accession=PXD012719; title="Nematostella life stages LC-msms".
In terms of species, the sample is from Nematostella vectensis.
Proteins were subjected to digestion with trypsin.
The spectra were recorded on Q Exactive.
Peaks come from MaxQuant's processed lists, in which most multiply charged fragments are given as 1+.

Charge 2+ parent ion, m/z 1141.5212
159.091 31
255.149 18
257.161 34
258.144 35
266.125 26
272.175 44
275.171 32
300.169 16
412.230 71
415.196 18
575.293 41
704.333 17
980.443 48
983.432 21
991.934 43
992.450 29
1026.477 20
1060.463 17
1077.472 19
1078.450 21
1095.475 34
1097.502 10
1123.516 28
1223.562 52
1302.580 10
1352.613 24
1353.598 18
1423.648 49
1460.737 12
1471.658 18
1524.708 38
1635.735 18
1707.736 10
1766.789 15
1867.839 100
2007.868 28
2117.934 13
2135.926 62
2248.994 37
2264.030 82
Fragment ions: 159.09 immonium W, 257.16 y2-H2O, 258.14 y2-NH3, 266.13 int. HQ, 272.18 a2, 275.17 y2, 300.17 b2, 412.23 y3, 415.20 b3, 575.29 y4, 704.33 y5, 980.44 y7, 983.43 y16-NH3^2+, 991.93 y16^2+, 1077.47 y8-H2O, 1078.45 y8-NH3, 1095.48 y8, 1223.56 y9, 1302.58 b11, 1352.61 y10, 1423.65 y11, 1524.71 y12, 1635.74 y13-NH3, 1707.74 b14, 1766.79 y14, 1867.84 y15, 2007.87 b16, 2117.93 b17-H2O, 2135.93 b17
Likeliest peptide: WLDTNQTAEKDEFEYHQK
Est. probability: 99%
Modified residues: none
Monoisotopic mass: 2281.0287 Da
Precursor mass error: -0.4 ppm
Bond coverage: 14 of 17
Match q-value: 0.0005
Protein match: Uncharacterized protein (NEMVEDRAFT_v1g189485, A7SG65)
Order not shown by the fragments: W1-L2, N5-Q6, E12-F13